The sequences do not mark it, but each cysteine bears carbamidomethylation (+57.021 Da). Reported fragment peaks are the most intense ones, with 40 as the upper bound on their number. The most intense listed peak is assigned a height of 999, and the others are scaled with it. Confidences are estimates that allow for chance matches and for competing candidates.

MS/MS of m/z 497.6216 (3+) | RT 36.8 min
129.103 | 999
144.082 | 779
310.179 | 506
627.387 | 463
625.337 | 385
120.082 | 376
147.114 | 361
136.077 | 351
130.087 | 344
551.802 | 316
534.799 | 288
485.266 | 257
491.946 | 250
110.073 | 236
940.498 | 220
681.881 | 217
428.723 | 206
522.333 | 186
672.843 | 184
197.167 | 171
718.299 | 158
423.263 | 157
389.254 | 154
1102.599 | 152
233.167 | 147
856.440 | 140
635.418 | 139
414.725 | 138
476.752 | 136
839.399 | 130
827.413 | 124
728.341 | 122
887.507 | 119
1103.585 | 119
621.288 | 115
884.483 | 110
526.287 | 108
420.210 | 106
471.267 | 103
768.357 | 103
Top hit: KLFSQDHLVIYK, probability 0.99
Modified residues: none | Error: +9.2 ppm | Cleavages seen: 9 of 11 | Species: Homo sapiens | Neutral mass: 1489.843 Da | Residues the ladder does not order: S4-Q5, D6-H7
Explained peaks:
m/z 110.073: H immonium
m/z 120.082: F immonium
m/z 129.103: y1-H2O
m/z 130.087: y1-NH3
m/z 136.077: Y immonium
m/z 147.114: y1
m/z 310.179: y2
m/z 389.254: b3
m/z 420.210: b7-NH3++
m/z 423.263: y3
m/z 428.723: b7++
m/z 476.752: b8-NH3++
m/z 485.266: b8++
m/z 491.946: prec-NH3+++
m/z 522.333: y4
m/z 526.287: b9-NH3++
m/z 534.799: b9++
m/z 551.802: y9++
m/z 625.337: y10++
m/z 635.418: y5
m/z 681.881: y11++
m/z 856.440: b7
m/z 887.507: y7
m/z 1102.599: y9

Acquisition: The sample was prepared from Homo sapiens. The data were collected using HCD fragmentation.